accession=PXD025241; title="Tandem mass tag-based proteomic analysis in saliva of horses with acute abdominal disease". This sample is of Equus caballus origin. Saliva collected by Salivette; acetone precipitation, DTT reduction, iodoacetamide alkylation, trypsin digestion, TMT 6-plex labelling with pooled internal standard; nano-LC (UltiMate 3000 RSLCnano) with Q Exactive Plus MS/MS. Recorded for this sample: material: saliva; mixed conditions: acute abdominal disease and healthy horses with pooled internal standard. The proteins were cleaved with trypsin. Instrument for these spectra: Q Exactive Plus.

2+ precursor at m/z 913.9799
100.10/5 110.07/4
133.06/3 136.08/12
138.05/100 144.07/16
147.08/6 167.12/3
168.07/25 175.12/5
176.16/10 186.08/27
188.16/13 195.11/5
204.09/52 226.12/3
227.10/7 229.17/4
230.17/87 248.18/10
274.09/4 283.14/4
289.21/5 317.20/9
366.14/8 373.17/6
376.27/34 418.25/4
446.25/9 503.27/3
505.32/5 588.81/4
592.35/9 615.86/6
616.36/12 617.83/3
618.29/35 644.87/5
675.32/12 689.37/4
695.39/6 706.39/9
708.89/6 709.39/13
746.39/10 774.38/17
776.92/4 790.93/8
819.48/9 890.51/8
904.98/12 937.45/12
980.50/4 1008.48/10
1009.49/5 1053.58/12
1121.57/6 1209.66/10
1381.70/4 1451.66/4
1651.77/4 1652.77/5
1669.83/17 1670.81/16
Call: [TMT6plex]-SEGDGVYALNSEK[TMT6plex]
Conf.: firm
Mods: a TMT 6/10/11-plex tag on the N-terminus and a TMT 6/10/11-plex tag on K13
Monoisotopic mass: 1825.9464 Da
Error: -0.6 ppm
Intensity explained: 44%
Protein: Haptoglobin (LOC100067869, F6XWM5)
Fragment assignments: 136.08 immonium Y, 230.17 intact tag, 289.21 a1, 317.20 b1, 376.27 y1, 418.25 a2, 446.25 b2, 503.27 b3, 505.32 y2, 592.35 y3, 618.29 b4, 675.32 b5, 689.37 y4-NH3, 706.39 y4, 746.39 a6, 774.38 b6, 819.48 y5, 890.51 y6, 904.98 parent-H2O 2+, 937.45 b7, 1008.48 b8, 1053.58 y7, 1121.57 b9, 1209.66 y9, 1381.70 y11